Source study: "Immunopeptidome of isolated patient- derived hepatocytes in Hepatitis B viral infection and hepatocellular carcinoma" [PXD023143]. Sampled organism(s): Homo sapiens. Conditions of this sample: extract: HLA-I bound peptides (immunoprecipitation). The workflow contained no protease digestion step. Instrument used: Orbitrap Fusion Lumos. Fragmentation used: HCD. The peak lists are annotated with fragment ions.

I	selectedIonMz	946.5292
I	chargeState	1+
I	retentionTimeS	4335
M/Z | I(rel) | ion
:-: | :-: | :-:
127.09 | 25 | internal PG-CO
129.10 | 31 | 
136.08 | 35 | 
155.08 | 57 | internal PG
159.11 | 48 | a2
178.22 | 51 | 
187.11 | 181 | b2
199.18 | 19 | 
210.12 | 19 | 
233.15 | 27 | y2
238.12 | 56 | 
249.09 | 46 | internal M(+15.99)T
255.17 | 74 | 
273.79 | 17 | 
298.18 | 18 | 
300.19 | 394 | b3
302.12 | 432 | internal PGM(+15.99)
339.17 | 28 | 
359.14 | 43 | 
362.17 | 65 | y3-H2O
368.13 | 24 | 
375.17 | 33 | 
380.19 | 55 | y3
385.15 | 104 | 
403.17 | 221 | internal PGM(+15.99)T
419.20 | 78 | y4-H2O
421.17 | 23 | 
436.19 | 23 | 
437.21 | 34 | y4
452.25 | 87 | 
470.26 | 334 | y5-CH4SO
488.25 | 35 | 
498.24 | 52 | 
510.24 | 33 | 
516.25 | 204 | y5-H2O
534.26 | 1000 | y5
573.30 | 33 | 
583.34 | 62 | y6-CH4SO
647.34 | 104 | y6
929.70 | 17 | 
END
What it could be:
* SVIIPGM(+15.99)TL (99%)
Modifications: oxidation on M7
Monoisotopic mass: 945.5205 Da
Error: +1.5 ppm
Intensity explained: 80%
Protein: Tubby-related protein 3 (TULP3, O75386)
Protein positions: 322-330
Species: Homo sapiens
Neutral mass: 945.522 Da
Stretches of unproven order: S1-V2, T8-L9